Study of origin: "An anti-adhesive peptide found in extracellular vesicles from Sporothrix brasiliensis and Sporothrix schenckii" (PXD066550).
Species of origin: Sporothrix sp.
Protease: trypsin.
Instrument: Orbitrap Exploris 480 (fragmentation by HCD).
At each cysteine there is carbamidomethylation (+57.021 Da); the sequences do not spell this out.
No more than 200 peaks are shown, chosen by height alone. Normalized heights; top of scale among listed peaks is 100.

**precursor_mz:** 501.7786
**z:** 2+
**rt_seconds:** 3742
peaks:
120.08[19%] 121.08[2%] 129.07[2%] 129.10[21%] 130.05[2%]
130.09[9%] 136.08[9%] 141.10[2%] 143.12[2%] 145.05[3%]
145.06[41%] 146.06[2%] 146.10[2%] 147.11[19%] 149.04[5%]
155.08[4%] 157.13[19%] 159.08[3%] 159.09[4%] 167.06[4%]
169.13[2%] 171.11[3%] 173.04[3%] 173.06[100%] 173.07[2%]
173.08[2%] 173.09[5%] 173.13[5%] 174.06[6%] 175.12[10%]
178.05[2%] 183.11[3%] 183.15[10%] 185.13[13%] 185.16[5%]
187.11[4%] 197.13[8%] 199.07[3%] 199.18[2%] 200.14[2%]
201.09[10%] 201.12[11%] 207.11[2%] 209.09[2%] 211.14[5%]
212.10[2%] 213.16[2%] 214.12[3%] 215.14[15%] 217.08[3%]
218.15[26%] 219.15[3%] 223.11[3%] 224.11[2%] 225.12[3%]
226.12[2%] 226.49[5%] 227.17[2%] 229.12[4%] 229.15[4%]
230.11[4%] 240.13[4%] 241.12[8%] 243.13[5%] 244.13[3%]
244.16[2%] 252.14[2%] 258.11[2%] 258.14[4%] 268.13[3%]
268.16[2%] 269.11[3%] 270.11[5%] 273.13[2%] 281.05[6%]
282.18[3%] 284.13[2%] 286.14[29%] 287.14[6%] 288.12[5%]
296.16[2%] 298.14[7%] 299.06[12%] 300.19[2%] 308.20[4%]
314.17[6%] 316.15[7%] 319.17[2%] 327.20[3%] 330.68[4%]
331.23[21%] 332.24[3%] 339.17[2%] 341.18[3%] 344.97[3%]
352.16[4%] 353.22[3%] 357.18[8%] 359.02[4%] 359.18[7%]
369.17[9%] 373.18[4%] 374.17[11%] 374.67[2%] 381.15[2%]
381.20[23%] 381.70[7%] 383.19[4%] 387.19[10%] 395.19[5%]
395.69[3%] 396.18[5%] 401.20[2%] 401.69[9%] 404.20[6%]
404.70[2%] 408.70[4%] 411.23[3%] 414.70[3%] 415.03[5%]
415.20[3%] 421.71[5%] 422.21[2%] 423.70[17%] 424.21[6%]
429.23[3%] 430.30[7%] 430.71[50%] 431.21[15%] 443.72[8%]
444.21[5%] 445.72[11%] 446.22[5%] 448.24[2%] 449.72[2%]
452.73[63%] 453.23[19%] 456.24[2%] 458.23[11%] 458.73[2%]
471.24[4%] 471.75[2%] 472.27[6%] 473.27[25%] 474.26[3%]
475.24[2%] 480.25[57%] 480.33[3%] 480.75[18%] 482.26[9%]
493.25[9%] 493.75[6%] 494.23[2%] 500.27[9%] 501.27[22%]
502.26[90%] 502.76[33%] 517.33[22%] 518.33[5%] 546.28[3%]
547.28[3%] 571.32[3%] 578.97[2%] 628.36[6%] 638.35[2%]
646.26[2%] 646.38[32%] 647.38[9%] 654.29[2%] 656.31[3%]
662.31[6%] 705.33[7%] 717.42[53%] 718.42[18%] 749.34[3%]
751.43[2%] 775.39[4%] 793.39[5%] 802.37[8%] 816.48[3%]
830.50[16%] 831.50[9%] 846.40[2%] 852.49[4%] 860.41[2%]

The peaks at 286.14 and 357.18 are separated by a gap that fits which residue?
The gap is 71.04, which matches alanine (A), residue mass 71.04.

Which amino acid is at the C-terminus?
Residue: lysine (K).

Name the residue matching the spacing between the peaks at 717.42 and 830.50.
Delta = 113.08; match: leucine or isoleucine (L/I) (residue mass 113.08).

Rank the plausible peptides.
[+43.0058]-ELAESVIAK (90%)

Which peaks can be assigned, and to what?
129.10,y1-H2O
130.09,y1-NH3
145.06,a1
146.06,a1 isotope
147.11,y1
173.06,b1
200.14,y2-H2O
201.12,y2-NH3
218.15,y2
219.15,y2 isotope
258.14,a2
268.13,b2-H2O
270.11,int. AES-H2O
282.18,int. SVI-H2O
286.14,b2
287.14,b2 isotope
288.12,int. AES
296.16,int. LAE-H2O
298.14,int. ESV-H2O
300.19,int. SVI
314.17,int. LAE
316.15,int. ESV
331.23,y3
332.24,y3 isotope
339.17,b3-H2O
357.18,b3
387.19,int. AESV
429.23,int. ESVI
430.30,y4
517.33,y5
518.33,y5 isotope
628.36,y6-H2O
646.38,y6
647.38,y6 isotope
717.42,y7
718.42,y7 isotope
830.50,y8
831.50,y8 isotope